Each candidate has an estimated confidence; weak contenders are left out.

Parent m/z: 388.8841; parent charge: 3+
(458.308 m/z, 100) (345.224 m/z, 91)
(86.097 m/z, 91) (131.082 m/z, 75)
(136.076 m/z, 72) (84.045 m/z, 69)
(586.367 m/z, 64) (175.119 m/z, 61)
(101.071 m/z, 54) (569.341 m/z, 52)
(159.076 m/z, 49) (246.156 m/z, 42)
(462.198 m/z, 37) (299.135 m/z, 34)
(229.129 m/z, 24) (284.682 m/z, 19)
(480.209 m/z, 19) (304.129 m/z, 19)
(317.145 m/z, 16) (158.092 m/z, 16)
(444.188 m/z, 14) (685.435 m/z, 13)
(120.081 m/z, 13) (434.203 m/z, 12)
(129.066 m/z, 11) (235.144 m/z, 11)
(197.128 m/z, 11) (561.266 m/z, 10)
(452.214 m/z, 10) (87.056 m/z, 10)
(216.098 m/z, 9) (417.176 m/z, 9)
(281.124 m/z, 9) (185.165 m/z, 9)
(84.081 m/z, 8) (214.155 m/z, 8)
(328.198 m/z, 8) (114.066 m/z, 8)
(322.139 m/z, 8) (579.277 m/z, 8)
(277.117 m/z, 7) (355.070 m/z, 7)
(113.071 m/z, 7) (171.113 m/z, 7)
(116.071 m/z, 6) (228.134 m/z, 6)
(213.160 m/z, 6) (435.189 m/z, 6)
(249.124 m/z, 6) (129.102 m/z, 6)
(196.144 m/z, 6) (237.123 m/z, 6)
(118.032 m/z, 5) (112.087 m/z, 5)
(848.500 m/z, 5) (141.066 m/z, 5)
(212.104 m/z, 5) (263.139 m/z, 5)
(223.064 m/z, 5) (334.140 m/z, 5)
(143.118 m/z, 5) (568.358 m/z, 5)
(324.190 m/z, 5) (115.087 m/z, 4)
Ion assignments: 458.308 = y4, 345.224 = y3, 86.097 = immonium L/I, 131.082 = a2, 136.076 = immonium Y, 84.045 = immonium Q-NH3, 586.367 = y5, 175.119 = y1, 101.071 = immonium Q, 569.341 = y5-NH3, 159.076 = b2, 246.156 = y2, 462.198 = b5-H2O, 299.135 = b4-H2O, 229.129 = y2-NH3, 480.209 = b5, 304.129 = int GTY-H2O, 317.145 = b4, 158.092 = y1-NH3, 685.435 = y6, 129.066 = int AG, 235.144 = int YV-CO, 561.266 = b6-H2O, 452.214 = a5, 216.098 = b3, 185.165 = int IV-CO, 328.198 = y3-NH3, 322.139 = int GTY, 579.277 = b6, 171.113 = int VA, 228.134 = int VQ, 213.160 = int IV, 112.087 = immonium R-NH3, 848.500 = y7, 141.066 = b2-H2O, 263.139 = int YV, 143.118 = int VA-CO
Candidate sequences:
* SAGTYVQIVAR, 99%
Mods: none
Calculated monoisotopic mass: 1163.6299 Da
Mass error: +0.5 ppm
Backbone bonds with an ion: 9 of 10
Precursor neutral mass: 1163.630 Da
Order taken from the database: S1-A2

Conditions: Recorded for this sample: method: data-dependent acquisition. The protease used was trypsin. Dissociation method: HCD.